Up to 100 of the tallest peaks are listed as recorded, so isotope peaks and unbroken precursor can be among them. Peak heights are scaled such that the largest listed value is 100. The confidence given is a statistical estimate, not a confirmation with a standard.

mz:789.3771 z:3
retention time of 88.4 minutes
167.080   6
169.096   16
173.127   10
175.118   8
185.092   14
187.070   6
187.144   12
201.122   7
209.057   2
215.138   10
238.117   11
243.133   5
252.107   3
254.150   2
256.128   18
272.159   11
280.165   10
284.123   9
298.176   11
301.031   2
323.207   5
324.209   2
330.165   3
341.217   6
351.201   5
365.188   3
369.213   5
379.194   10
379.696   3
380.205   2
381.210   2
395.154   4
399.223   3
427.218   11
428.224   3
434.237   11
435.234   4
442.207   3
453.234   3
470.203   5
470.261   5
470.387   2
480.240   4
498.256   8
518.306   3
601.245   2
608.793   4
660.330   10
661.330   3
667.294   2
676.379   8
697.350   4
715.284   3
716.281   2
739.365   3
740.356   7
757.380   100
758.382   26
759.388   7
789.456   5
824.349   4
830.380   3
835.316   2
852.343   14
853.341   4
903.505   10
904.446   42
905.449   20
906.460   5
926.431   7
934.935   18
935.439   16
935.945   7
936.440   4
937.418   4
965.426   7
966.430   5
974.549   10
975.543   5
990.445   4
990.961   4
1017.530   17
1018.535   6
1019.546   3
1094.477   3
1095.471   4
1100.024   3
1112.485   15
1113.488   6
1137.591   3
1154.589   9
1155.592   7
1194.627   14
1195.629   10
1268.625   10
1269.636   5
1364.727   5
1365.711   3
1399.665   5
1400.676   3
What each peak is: 167.080 -> int. PS-H2O, 169.096 -> b2, 173.127 -> int. SL-CO, 175.118 -> y1, 185.092 -> int. PS, 187.070 -> int. GE, 201.122 -> int. SL, 215.138 -> int. LE-CO, 238.117 -> b3-H2O, 243.133 -> int. LE, 252.107 -> int. NH, 256.128 -> b3, 280.165 -> int. PSL-H2O, 284.123 -> int. EPG, 298.176 -> int. PSL, 330.165 -> int. SLE, 341.217 -> a4, 351.201 -> b4-H2O, 369.213 -> b4, 379.194 -> y7 2+, 379.696 -> y7 2+ M+1, 427.218 -> int. PSLE, 428.224 -> int. PSLE M+1, 434.237 -> y4, 470.203 -> int. PGEW, 470.261 -> a5, 480.240 -> b5-H2O, 498.256 -> b5, 601.245 -> int. PGEWM, 660.330 -> y6, 661.330 -> y6 M+1, 715.284 -> int. PGEWMN, 716.281 -> int. PGEWMN M+1, 739.365 -> y7-H2O, 740.356 -> y7-NH3, 757.380 -> y7, 758.382 -> y7 M+1, 759.388 -> y7 M+2, 904.446 -> y8, 905.449 -> y8 M+1, 906.460 -> y8 M+2, 926.431 -> y16-NH3 2+, 934.935 -> y16 2+, 935.439 -> y16 2+ M+1, 935.945 -> y16 2+ M+2, 936.440 -> y16 2+ M+3, 990.445 -> y17-H2O 2+, 1017.530 -> y9, 1018.535 -> y9 M+1, 1019.546 -> y9 M+2, 1154.589 -> y10, 1155.592 -> y10 M+1, 1268.625 -> y11, 1269.636 -> y11 M+1, 1399.665 -> y12, 1400.676 -> y12 M+1
Peptide: APSLEPGEWMNHLFPPETSAR
Estimated confidence: secure
Competing matches: nothing close
Precursor mass error: -2.8 ppm | Share of listed intensity explained: 72% | Precursor neutral mass: 2365.109 Da | Order not shown by the fragments: A1-P2, P6-W9, P16-E17, T18-A20

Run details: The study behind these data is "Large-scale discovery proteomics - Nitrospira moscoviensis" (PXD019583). Material from Nitrospira moscoviensis was analysed. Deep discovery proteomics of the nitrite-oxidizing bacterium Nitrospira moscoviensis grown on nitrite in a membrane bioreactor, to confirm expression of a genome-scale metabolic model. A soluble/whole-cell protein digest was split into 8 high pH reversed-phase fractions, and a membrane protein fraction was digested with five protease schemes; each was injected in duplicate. The proteins had been digested by trypsin. The instrument was Q Exactive.